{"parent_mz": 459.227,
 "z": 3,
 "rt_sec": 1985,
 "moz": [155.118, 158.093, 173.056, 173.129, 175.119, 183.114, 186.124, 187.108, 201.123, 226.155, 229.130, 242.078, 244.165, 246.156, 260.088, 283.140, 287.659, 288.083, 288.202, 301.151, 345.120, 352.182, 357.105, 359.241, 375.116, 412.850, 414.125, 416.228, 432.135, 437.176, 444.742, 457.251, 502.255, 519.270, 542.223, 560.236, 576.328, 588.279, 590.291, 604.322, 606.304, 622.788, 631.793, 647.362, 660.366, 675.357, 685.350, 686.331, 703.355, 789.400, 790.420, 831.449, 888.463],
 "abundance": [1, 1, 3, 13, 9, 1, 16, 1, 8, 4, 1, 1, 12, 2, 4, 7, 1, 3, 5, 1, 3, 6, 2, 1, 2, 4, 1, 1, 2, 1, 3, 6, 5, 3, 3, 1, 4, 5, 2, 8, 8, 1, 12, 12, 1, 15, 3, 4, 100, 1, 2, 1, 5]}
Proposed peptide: LSGDDGKPSC(cam)IAR (almost certain, 99%)
Modified residues: carbamidomethylation on C10; Formula: C55H94N18O21S; Matched intensity: 71%; Bond coverage: 11 of 12; From protein: Putative esterase PA1618 (PA1618, Q9I3A4)
Matched peaks: 175.119: y1+, 246.156: y2+, 359.241: y3+, 519.270: y4+, 606.304: y5+, 703.355: y6+, 352.182: y6++, 831.449: y7+, 416.228: y7++, 888.463: y8+, 444.742: y8++, 502.255: y9++, 588.279: y11++, 631.793: y12++, 201.123: b2+, 158.093: y1-NH3+, 229.130: y2-NH3+, 685.350: y6-H2O+, 686.331: y6-NH3+, 622.788: y12-H2O++, 183.114: b2-H2O+, 173.129: a2+, 173.056: GD internal, 186.124: GK internal, 226.155: KP internal, 242.078: SGD-H2O internal, 260.088: SGD internal, 288.083: GDD internal, 301.151: DGK internal, 345.120: PSC(cam) internal, 375.116: SGDD internal

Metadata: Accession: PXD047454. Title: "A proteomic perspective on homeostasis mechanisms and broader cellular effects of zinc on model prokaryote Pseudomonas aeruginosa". Organism(s): Pseudomonas aeruginosa PAO1. Conditions of this sample: material: cells; medium: M9 minimal medium; time: 16 h (mid-log phase). Digested with trypsin. Instrument of acquisition: Q Exactive.